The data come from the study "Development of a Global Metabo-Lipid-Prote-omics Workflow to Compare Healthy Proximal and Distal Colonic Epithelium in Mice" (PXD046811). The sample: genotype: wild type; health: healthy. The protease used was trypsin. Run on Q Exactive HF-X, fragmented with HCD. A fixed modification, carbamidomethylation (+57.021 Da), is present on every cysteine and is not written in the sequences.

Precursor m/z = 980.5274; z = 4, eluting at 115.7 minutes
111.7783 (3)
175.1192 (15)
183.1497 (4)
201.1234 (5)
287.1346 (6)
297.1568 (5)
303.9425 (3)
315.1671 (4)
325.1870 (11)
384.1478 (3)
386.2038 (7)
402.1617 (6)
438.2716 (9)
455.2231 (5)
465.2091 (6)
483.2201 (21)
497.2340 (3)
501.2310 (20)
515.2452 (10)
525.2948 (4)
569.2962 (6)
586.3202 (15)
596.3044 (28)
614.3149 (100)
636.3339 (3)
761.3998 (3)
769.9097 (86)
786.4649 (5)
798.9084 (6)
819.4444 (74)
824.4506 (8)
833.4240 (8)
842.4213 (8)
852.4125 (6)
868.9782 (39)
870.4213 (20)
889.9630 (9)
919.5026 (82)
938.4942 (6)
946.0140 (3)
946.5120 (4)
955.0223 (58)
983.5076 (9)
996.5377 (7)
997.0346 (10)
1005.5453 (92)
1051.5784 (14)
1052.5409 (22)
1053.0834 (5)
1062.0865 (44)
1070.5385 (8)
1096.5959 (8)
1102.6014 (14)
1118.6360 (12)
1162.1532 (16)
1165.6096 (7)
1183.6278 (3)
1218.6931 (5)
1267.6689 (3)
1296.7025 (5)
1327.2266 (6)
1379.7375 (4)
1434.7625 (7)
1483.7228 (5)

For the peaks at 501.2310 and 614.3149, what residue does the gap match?
A gap of 113.0839 fits leucine or isoleucine (L/I), residue mass 113.0841.

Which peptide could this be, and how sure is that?
VGSAADIPINISETDLSLLTATVVPPSGREEPCLLKR
Reliability: confident, 99%

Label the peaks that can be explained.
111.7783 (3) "unassigned"
175.1192 (15) "y1"
183.1497 (4) "unassigned"
201.1234 (5) "internal IS"
287.1346 (6) "internal GSAA"
297.1568 (5) "b4-H2O"
303.9425 (3) "unassigned"
315.1671 (4) "b4"
325.1870 (11) "internal PIN"
384.1478 (3) "unassigned"
386.2038 (7) "b5"
402.1617 (6) "unassigned"
438.2716 (9) "internal IPIN"
455.2231 (5) "unassigned"
465.2091 (6) "unassigned"
483.2201 (21) "b6-H2O"
497.2340 (3) "unassigned"
501.2310 (20) "b6"
515.2452 (10) "unassigned"
525.2948 (4) "unassigned"
569.2962 (6) "unassigned"
586.3202 (15) "a7"
596.3044 (28) "b7-H2O"
614.3149 (100) "b7"
636.3339 (3) "unassigned"
761.3998 (3) "y13-NH3(2+)"
769.9097 (86) "y13(2+)"
786.4649 (5) "y6"
798.9084 (6) "unassigned"
819.4444 (74) "y14(2+)"
824.4506 (8) "b9"
833.4240 (8) "unassigned"
842.4213 (8) "unassigned"
852.4125 (6) "unassigned"
868.9782 (39) "y15(2+)"
870.4213 (20) "unassigned"
889.9630 (9) "unassigned"
919.5026 (82) "y16(2+)"
938.4942 (6) "b10"
946.0140 (3) "y17-H2O(2+)"
946.5120 (4) "y17-NH3(2+)"
955.0223 (58) "y17(2+)"
983.5076 (9) "unassigned"
996.5377 (7) "y18-H2O(2+)"
997.0346 (10) "y18-NH3(2+)"
1005.5453 (92) "y18(2+)"
1051.5784 (14) "b11"
1052.5409 (22) "unassigned"
1053.0834 (5) "y19-H2O(2+)"
1062.0865 (44) "y19(2+)"
1070.5385 (8) "unassigned"
1096.5959 (8) "unassigned"
1102.6014 (14) "y30(3+)"
1118.6360 (12) "y20(2+)"
1162.1532 (16) "y21(2+)"
1165.6096 (7) "unassigned"
1183.6278 (3) "y9-NH3"
1218.6931 (5) "y22(2+)"
1267.6689 (3) "unassigned"
1296.7025 (5) "unassigned"
1327.2266 (6) "unassigned"
1379.7375 (4) "unassigned"
1434.7625 (7) "y26(2+)"
1483.7228 (5) "b15"

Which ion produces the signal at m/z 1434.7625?
That peak, m/z 1434.7625, is y26(2+): the last 26 residues (SETDLSLLTATVVPPSGREEPCLLKR), charge 2+.

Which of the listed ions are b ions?
b4, b5, b6, b7, b9, b10, b11 and b15.